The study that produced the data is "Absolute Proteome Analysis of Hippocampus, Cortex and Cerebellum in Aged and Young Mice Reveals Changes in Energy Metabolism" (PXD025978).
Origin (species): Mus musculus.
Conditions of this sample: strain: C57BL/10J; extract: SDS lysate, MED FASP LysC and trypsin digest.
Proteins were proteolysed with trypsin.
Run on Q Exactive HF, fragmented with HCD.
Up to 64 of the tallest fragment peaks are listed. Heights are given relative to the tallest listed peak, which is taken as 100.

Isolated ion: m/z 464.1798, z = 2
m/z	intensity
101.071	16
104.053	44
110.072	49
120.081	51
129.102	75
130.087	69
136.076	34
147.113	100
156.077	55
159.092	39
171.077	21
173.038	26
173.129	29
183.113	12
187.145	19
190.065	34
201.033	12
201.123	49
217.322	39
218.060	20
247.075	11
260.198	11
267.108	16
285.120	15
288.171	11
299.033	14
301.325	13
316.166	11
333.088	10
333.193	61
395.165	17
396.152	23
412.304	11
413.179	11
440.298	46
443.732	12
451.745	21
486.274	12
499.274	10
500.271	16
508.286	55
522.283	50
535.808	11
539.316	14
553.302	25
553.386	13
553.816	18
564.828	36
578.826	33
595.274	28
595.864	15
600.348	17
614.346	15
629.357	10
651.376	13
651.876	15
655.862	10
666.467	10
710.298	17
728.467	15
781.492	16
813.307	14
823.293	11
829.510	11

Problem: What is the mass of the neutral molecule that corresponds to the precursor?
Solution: Neutral mass: 926.345 Da; formula: (m/z − 1.00728) × 2.

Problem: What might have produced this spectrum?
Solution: NCDMMWK (confidence 99%)

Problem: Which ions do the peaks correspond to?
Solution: 147.113 y1+; 129.102 y1-H2O+; 130.087 y1-NH3+; 333.193 y2+; 104.053 immonium M; 159.092 immonium W; 190.065 a2+; 595.274 y4+; 218.060 b2+; 710.298 y5+; 813.307 y6+; 201.033 b2-NH3+; 316.166 y2-NH3+; 333.088 b3+

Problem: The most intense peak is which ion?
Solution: The annotation at m/z 147.113 is y1+, which stands for the last residue (K), charge 1+.